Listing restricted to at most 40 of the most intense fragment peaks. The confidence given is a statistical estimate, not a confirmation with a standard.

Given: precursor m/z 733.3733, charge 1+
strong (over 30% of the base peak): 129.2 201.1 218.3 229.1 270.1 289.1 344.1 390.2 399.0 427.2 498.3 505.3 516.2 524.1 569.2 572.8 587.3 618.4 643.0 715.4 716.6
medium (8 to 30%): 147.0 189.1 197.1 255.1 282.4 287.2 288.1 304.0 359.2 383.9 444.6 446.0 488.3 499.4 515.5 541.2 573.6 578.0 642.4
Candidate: DIDTAAK
Confidence: secure, 99%
Mods: none; Chemical formula: C30H52N8O13; Monoisotopic mass: 732.3654 Da; Precursor error: +0.9 ppm; Residues whose order the peaks leave open: none
What each peak is:
129.2	y1-H2O
147.0	y1
201.1	y2-NH3
218.3	y2
229.1	b2
289.1	y3
344.1	b3
390.2	y4
427.2	b4-H2O
498.3	b5-H2O
499.4	b5-H2O M+1
505.3	y5
516.2	b5
569.2	b6-H2O
587.3	b6
618.4	y6
715.4	prec-H2O

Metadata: The sample comes from Homo sapiens. Sample details: material: cells; treatment: mock; extract: anti-V5 immunoprecipitation, in-gel tryptic digest; method: nanoLC-MS/MS, Orbitrap Fusion. Proteins were subjected to digestion with trypsin. MS/MS fragmentation: HCD. Fragment tolerance: 0.5 m/z.